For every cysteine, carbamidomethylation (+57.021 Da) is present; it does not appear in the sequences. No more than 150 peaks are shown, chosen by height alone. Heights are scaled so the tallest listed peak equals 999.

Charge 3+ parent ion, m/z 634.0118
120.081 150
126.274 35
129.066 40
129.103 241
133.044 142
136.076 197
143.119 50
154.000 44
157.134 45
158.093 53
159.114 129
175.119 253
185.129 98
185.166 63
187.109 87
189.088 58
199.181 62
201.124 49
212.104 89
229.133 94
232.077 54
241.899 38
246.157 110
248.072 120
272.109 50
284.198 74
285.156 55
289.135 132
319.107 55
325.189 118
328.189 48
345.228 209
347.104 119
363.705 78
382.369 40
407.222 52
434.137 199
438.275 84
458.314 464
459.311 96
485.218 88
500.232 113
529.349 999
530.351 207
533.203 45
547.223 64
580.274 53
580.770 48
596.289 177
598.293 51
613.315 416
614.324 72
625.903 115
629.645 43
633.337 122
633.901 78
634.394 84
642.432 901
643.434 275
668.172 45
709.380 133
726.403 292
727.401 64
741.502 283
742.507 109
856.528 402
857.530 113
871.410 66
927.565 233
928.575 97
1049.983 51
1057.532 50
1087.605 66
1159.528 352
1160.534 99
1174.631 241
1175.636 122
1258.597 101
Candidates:
#1 KCPNLISCADVLALVAR (almost certain, 99%)
Modified residues: only the fixed ones | Calculated mass: 1899.0070 Da | Backbone bonds with an ion: 14 of 16 | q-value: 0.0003 | Observed mass: 1899.014 Da | Stretches of unproven order: K1-C2, P3-N4
Fragment ions: Imm-C(cam) at 133.044 | int(LA-CO) at 157.134 | y1-NH3 at 158.093 | y1 at 175.119 | int(LA) at 185.129 | int(IS) at 201.124 | int(PN) at 212.104 | y2-NH3 at 229.133 | int(CA) at 232.077 | y2 at 246.157 | int(SC) at 248.072 | b2-NH3 at 272.109 | int(VLA) at 284.198 | b2 at 289.135 | int(SCA) at 319.107 | int(PNL) at 325.189 | int(DVL) at 328.189 | y3 at 345.228 | int(CAD) at 347.104 | b6(2+) at 363.705 | b7(2+) at 407.222 | int(SCAD) at 434.137 | int(PNLI) at 438.275 | y4 at 458.314 | int(CPNL) at 485.218 | b4 at 500.232 | y5 at 529.349 | y5+i at 530.351 | b10(2+) at 580.274 | b5-NH3 at 596.289 | b5 at 613.315 | b5+i at 614.324 | y6 at 642.432 | y6+i at 643.434 | b6-NH3 at 709.380 | b6 at 726.403 | b6+i at 727.401 | y7 at 741.502 | y7+i at 742.507 | y8 at 856.528 | y8+i at 857.530 | y9 at 927.565 | y9+i at 928.575 | y10 at 1087.605 | b10 at 1159.528 | b10+i at 1160.534 | y11 at 1174.631 | y11+i at 1175.636 | b11 at 1258.597

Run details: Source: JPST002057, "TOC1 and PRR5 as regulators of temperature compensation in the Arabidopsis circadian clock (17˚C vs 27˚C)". The sample derives from Arabidopsis thaliana. Proteins were digested with trypsin. Tandem mass spectra were obtained on Orbitrap Exploris 480 by means of HCD fragmentation.